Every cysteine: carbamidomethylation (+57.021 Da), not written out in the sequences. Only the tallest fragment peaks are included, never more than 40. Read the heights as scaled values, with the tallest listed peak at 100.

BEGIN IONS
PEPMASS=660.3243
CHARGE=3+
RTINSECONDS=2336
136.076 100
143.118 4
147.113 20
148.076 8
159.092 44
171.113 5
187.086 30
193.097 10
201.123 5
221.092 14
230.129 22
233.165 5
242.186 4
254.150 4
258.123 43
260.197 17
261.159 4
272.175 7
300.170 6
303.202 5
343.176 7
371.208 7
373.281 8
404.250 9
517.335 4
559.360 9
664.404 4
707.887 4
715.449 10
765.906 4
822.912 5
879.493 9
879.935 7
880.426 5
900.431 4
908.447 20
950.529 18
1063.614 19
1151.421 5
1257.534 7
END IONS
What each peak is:
136.076	immonium Y
143.118	internal IG-CO
147.113	y1
159.092	immonium W
171.113	internal IG
193.097	a2
221.092	b2
242.186	y2-H2O
260.197	y2
272.175	internal WL-CO
300.170	internal WL
343.176	internal GVW
373.281	y3
559.360	y4
707.887	y12 2+
715.449	y6
822.912	y14 2+
879.935	y15 2+
908.447	y16 2+
1151.421	b10
Call: YGNDDDRADEIGVWLLK
Confidence: 0.99
Competing matches: none close
Mods: none
Chemical formula: C87H131N23O30
Calculated monoisotopic mass: 1977.9432 Da
Matched intensity: 59%
Backbone bonds with an ion: 10 of 16
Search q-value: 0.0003
Protein: Formate acetyltransferase (pflB, A0A2A7B8G9)
Residues the ladder does not order: D6-E10, G12-V13

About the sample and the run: enzyme=trypsin. MS instrument: Q Exactive | fragmentation: HCD.